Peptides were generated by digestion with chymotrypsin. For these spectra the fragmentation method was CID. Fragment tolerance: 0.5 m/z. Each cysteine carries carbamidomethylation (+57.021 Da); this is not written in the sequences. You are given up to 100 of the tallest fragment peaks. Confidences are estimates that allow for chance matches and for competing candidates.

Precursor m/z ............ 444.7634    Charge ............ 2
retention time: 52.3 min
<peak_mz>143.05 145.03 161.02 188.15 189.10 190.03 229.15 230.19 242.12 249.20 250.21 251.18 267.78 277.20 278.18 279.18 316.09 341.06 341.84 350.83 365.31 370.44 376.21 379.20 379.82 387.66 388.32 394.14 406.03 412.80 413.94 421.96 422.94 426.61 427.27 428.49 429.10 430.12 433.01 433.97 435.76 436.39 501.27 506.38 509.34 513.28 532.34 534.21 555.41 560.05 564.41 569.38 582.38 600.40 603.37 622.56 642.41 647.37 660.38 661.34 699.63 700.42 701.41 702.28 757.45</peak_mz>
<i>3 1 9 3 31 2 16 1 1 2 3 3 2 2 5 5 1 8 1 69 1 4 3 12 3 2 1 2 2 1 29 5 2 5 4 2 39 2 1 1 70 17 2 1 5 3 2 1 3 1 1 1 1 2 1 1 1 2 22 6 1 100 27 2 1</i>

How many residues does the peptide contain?
Residue count: 8.

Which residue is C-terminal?
Residue: leucine or isoleucine (L/I).

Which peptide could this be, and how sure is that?
TSPKVFPL, almost certain, 99%

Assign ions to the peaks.
mz,ion
161.02,a2
189.10,b2
229.15,y2
350.83,y6++
376.21,y3
379.20,b7++
435.76,p-H2O++
513.28,b5
660.38,b6
661.34,b6 iso1
700.42,y6
701.41,y6 iso1